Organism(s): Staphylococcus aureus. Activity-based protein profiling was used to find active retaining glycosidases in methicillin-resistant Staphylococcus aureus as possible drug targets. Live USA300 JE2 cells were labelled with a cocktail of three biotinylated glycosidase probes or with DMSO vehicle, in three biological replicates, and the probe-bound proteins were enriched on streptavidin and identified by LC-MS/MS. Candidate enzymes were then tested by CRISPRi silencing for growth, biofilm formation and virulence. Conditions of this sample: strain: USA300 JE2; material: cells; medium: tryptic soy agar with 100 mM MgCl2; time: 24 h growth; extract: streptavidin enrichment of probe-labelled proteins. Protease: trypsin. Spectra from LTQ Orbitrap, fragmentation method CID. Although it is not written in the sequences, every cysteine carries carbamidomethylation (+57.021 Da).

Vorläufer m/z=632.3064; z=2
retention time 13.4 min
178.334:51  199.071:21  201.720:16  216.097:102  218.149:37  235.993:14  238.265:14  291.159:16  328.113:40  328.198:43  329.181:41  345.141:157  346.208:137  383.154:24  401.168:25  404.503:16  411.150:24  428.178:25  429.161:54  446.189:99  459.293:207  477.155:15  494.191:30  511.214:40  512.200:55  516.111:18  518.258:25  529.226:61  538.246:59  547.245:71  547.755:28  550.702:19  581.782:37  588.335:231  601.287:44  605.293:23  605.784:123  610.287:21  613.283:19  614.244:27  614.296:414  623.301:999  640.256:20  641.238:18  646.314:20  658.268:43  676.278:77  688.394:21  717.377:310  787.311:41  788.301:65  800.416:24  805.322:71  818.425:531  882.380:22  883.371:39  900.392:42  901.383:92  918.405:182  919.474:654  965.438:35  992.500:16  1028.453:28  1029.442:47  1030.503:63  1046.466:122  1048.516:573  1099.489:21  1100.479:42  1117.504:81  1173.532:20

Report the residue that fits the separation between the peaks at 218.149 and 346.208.
A residue mass of 128.059, that of glutamine (Q), matches the observed gap of 128.059.

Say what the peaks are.
y2 +AK 218.149, y3 +Q 346.208, y4 +I 459.293, y5 +E 588.335, y6 +E 717.377, y7 +T 818.425, y8 +T 919.474, y9 +E 1048.516, y10++ +N 581.782, b2 +TN 216.097, b3 +E 345.141, b4 +T 446.189, b6 +TE 676.278, b7 +E 805.322, b8 +I 918.405, b9 +Q 1046.466, b10 +A 1117.504, y3-H2O 328.198, y3-NH3 329.181, y7-H2O 800.416, y9-H2O 1030.503, b2-NH3 199.071, b3-NH3 328.113, b4-H2O 428.178, b4-NH3 429.161, b5-H2O 529.226, b6-H2O 658.268, b7-H2O 787.311, b7-NH3 788.301, b8-H2O 900.392, b8-NH3 901.383, b9-H2O 1028.453, b9-NH3 1029.442, b10-H2O 1099.489, b10-NH3 1100.479, prec-H2O++ 623.301

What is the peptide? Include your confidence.
TNETTEEIQAK (confidence 0.99)